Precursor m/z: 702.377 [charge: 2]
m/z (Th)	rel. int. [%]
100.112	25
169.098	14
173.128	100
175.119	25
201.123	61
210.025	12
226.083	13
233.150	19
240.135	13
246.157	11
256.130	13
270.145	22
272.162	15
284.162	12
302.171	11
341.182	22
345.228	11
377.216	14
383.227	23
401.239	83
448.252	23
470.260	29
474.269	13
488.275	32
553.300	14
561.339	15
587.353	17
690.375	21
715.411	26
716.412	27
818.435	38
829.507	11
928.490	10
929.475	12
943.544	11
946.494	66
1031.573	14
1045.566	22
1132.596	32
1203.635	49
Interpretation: TVASVQQELATTR
Certainty: firm
Modifications: none
Calculated mass: 1402.7416 Da
Share of listed intensity explained: 52%
Bond coverage: 10 of 12
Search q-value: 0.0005
Stretches of unproven order: T1-V2
Assignments: y1 = 175.119, y3 = 377.216, y4 = 448.252, y5 = 561.339, y6 = 690.375, y7 = 818.435, y8 = 946.494, y9 = 1045.566, y10 = 1132.596, y11 = 1203.635, b2 = 201.123, b3 = 272.162, y8-H2O = 928.490, y8-NH3 = 929.475, b4-H2O = 341.182, a2 = 173.128
Further peaks fit a co-eluting peptide: ENTDNIQLEVAR (2+, m/z 701.35): y2 = 246.157, y3 = 345.228, y4 = 474.269, y5 = 587.353, y6 = 715.411

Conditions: The digestion used trypsin.